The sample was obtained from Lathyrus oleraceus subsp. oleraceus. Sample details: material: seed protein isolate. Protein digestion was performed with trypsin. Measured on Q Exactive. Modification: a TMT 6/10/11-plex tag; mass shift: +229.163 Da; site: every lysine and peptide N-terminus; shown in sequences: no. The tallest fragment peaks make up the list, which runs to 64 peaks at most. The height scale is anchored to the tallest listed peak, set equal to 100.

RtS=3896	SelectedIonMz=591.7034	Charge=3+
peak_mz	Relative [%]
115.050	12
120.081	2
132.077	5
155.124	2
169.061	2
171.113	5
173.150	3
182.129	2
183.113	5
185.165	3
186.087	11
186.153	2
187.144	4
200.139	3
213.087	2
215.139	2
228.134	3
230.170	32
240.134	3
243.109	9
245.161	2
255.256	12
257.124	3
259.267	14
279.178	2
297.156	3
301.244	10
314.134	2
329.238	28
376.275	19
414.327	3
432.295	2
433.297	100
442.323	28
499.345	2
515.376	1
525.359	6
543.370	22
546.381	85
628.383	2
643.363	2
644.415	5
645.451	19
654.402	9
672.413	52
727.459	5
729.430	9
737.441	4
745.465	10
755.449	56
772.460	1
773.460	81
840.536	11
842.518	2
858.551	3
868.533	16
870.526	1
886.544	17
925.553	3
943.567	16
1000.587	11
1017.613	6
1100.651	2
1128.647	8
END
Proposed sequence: VITETLGGQVLGK
Confidence: 99%
Modifications: only the fixed ones
Explained intensity: 86%
Cleavages seen: 12 of 12
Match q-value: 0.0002
Neutral mass: 1772.088 Da
Annotated peaks: 376.275 -> y1; 433.297 -> y2; 546.381 -> y3; 645.451 -> y4; 329.238 -> b1; 442.323 -> b2; 543.370 -> b3; 672.413 -> b4; 773.460 -> b5; 886.544 -> b6; 943.567 -> b7; 1000.587 -> b8; 1128.647 -> b9; 870.526 -> y7-NH3; 525.359 -> b3-H2O; 654.402 -> b4-H2O; 755.449 -> b5-H2O; 868.533 -> b6-H2O; 925.553 -> b7-H2O; 301.244 -> a1; 414.327 -> a2; 515.376 -> a3; 644.415 -> a4; 745.465 -> a5; 858.551 -> a6; 1100.651 -> a9; 115.050 -> int. GG; 171.113 -> int. LG; 186.087 -> int. GQ; 187.144 -> int. IT-CO; 200.139 -> int. QV-CO; 215.139 -> int. IT; 228.134 -> int. QV; 243.109 -> int. GGQ; 230.170 -> intact tag